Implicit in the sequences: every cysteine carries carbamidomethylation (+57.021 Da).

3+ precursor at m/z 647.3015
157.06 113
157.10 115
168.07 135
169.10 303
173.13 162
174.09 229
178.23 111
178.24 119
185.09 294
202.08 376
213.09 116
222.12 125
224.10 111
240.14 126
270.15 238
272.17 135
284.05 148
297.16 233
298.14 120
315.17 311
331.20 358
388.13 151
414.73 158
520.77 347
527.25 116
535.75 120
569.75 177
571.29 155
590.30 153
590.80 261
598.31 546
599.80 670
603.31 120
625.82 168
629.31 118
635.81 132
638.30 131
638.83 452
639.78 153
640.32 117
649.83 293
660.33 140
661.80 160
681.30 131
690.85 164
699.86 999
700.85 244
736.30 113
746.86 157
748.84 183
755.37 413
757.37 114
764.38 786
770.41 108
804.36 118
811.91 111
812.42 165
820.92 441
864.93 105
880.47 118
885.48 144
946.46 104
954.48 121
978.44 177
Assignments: 157.10 = internal VG, 174.09 = a2, 185.09 = internal PD-CO, 202.08 = b2, 213.09 = internal PD, 297.16 = b3-H2O, 298.14 = b3-NH3, 315.17 = b3, 414.73 = y8-H3PO4^2+, 520.77 = y10-H3PO4^2+, 527.25 = b5-H2O, 569.75 = y10^2+, 571.29 = y11-H3PO4^2+, 599.80 = y12-H3PO4^2+, 639.78 = y12-H2O^2+, 699.86 = y14-H3PO4^2+, 748.84 = y14^2+, 755.37 = b15-H3PO4^2+, 764.38 = y15-H3PO4^2+, 804.36 = b15^2+, 820.92 = y16-H3PO4^2+
Sequences that fit:
#1 NSLETVGTPDS[+79.9663]GRGRGEK (90%)
PTMs: phosphorylation on S11 | Chemical formula: C74H127N26O33P | Theoretical neutral mass: 1938.8796 Da | Precursor error: +1.6 ppm | Intensity explained: 47% | Bonds covered: 5 of 17 | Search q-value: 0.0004 | Source protein: Synaptotagmin-7 (Syt7, Q9R0N7) | Protein positions: 51-68 | Precursor neutral mass: 1938.883 Da

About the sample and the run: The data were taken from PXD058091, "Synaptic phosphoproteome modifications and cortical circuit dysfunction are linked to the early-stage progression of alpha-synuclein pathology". The sample material stems from Mus musculus. Sample conditions: strain: C57; material: sensorimotor cortex homogenate; treatment: alpha-synuclein preformed fibrils; time: 3 months post-injection; extract: phosphopeptide enrichment (PolyMAC). The digesting enzyme was trypsin. The mass spectrometer used was Orbitrap Fusion Lumos, with HCD as the fragmentation method.